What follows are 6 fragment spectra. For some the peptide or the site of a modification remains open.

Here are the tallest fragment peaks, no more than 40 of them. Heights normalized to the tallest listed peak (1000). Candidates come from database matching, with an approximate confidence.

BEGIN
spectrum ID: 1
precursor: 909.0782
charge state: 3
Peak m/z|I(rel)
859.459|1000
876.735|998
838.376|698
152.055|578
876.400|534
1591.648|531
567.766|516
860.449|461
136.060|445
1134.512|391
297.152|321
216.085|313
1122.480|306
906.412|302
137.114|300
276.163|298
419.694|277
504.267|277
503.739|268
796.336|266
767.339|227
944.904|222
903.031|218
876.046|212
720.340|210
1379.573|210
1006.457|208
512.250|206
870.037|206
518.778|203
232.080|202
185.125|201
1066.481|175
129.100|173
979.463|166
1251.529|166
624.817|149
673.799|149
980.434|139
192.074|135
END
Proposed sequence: not identified

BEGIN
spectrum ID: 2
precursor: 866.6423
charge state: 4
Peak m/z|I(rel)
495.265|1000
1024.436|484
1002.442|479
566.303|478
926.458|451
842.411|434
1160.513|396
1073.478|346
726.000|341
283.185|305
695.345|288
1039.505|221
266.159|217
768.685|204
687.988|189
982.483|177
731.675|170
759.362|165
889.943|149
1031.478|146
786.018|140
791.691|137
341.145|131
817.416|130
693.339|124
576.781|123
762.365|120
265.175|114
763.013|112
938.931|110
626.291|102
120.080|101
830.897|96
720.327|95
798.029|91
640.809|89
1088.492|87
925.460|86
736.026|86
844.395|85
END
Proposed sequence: FLS(+79.97)R(+10.01)SVEDVR(+10.01)PHHTDANNQSAC(+57.02)FEAPDQK(+8.01)
Confidence: 55%
Could also be: FLSR(+10.01)S(+79.97)VEDVR(+10.01)PHHTDANNQSAC(+57.02)FEAPDQK(+8.01) [45%]
Protein: Protein PRRC2C (PRRC2C, Q9Y520); Residues: 874-902
Peak labels for the leading candidate: 495.265 [y4], 1024.436 [b8], 1002.442 [y8], 566.303 [y5], 926.458 [b8-H3PO4], 842.411 [y7], 1160.513 [y10], 1073.478 [y9], 726.000 [b18+++], 283.185 [y2], 695.345 [y6], 1039.505 [b18-H3PO4++], 266.159 [y2-NH3], 768.685 [b19+++], 687.988 [b17+++], 982.483 [b17-H3PO4++], 889.943 [b15-H3PO4++], 1031.478 [b17++], 341.145 [internal PDQ], 762.365 [b12++], 265.175 [y2-H2O], 938.931 [b15++], 626.291 [b15+++], 120.080 [immonium F], 830.897 [b13++], 1088.492 [b18++], 925.460 [b16-H3PO4++]

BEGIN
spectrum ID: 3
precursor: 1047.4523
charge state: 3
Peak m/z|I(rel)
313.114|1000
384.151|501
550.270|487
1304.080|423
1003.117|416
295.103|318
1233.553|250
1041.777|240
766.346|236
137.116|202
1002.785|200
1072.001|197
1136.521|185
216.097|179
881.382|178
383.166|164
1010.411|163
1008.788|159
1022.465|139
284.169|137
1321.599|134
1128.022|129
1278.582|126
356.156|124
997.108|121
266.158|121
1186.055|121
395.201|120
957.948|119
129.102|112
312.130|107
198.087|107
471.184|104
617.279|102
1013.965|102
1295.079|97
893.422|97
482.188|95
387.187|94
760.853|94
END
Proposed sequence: QSNASS(+79.97)DVEVEEK(+8.01)ETSVSK(+8.01)EDTDHEEK(+8.01)
Confidence: 85%
Could also be: QSNAS(+79.97)SDVEVEEK(+8.01)ETSVSK(+8.01)EDTDHEEK(+8.01) [15%]
Mass error: -2.1 ppm; Intensity explained: 71%; Bonds covered: 14 of 26; Protein: PC4 and SFRS1-interacting protein (PSIP1, O75475); Residues: 101-127; Stretches of unproven order: Q1-S2, N3-D7, K13-E14, T15-V17, S18-K19, T22-D23, H24-E25, E26-K27
Peak labels for the leading candidate: 313.114 [b3-NH3], 384.151 [b4-NH3], 550.270 [y4], 1233.553 [y10], 1041.777 [p-NH3+++], 766.346 [y6], 137.116 [y1-H2O], 1072.001 [y18++], 1136.521 [y19++], 216.097 [b2], 881.382 [y7], 383.166 [b4-H2O], 1010.411 [y8], 1022.465 [y17++], 284.169 [y2], 1321.599 [y23-H3PO4++], 1128.022 [y19-NH3++], 266.158 [y2-H2O], 1186.055 [y20++], 395.201 [y3-H2O], 957.948 [y16++], 312.130 [b3-H2O], 198.087 [b2-H2O], 471.184 [b5-NH3], 617.279 [y10++], 1013.965 [y17-NH3++], 893.422 [y15++], 760.853 [y13++]

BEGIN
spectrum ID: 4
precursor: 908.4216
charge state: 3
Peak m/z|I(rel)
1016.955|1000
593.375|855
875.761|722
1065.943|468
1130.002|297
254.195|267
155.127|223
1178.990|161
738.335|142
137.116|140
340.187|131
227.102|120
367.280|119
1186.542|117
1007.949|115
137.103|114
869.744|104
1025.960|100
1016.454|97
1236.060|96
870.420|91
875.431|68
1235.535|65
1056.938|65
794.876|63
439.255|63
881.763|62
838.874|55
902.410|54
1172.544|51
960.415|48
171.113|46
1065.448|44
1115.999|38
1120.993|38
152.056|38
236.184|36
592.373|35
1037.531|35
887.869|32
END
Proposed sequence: none found

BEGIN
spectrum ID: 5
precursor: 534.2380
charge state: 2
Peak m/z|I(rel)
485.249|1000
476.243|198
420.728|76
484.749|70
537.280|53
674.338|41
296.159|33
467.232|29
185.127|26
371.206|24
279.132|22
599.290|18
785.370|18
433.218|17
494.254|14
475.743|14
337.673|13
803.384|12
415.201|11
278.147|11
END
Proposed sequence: ER(+10.01)HPS(+79.97)WR(+10.01)
Confidence: 99%
Could also be: none in contention
Mass error: +0.2 ppm; Intensity explained: 80%; Bonds covered: 4 of 6; Protein: Eukaryotic translation initiation factor 4B (EIF4B, P23588); Residues: 402-408; Stretches of unproven order: E1-R2, P4-S5
Peak labels: 485.249 [p-H3PO4++], 420.728 [y6-H3PO4++], 537.280 [y4-H3PO4], 674.338 [y5-H3PO4], 296.159 [b2], 185.127 [y1], 371.206 [y2], 279.132 [b2-NH3], 599.290 [b5-H3PO4], 785.370 [b6-H3PO4], 433.218 [b3], 337.673 [y5-H3PO4++], 415.201 [b3-H2O], 278.147 [b2-H2O]

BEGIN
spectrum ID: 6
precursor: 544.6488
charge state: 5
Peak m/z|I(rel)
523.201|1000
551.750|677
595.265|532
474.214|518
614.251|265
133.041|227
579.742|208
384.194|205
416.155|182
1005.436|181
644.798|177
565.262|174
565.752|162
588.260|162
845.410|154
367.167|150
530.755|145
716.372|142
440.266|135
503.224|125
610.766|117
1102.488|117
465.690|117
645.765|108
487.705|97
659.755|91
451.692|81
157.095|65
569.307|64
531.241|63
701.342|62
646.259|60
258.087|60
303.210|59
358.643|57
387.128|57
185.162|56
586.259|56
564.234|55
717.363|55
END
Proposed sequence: RSAS(+79.97)PHDVDLC(+57.02)LVSPC(+57.02)EFEHRK
Confidence: 80%
Could also be: RS(+79.97)ASPHDVDLC(+57.02)LVSPC(+57.02)EFEHRK [20%]
Protein: Microtubule-associated protein 1S (MAP1S, Q66K74); Residues: 728-749
Peak labels for the leading candidate: 523.201 [b9++], 551.750 [y8++], 595.265 [y9++], 474.214 [b9-H3PO4++], 133.041 [immonium C(cam)], 579.742 [b10++], 384.194 [b4-H3PO4], 416.155 [b7++], 1005.436 [y7], 644.798 [y10++], 845.410 [y6], 367.167 [b7-H3PO4++], 530.755 [b10-H3PO4++], 716.372 [y5], 440.266 [y3], 503.224 [y7++], 610.766 [b11-H3PO4++], 1102.488 [y8], 465.690 [b8++], 659.755 [b11++], 569.307 [y4], 701.342 [y11++], 258.087 [internal PC(+57.02)], 303.210 [y2], 358.643 [b6++], 387.128 [internal PC(+57.02)E], 586.259 [y9-H2O++], 564.234 [internal PHDVD], 717.363 [y5 M+1]

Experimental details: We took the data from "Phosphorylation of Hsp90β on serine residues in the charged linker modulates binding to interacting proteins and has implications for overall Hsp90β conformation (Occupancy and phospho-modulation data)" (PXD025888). The origin of the sample is Homo sapiens. These spectra were measured on Orbitrap Fusion.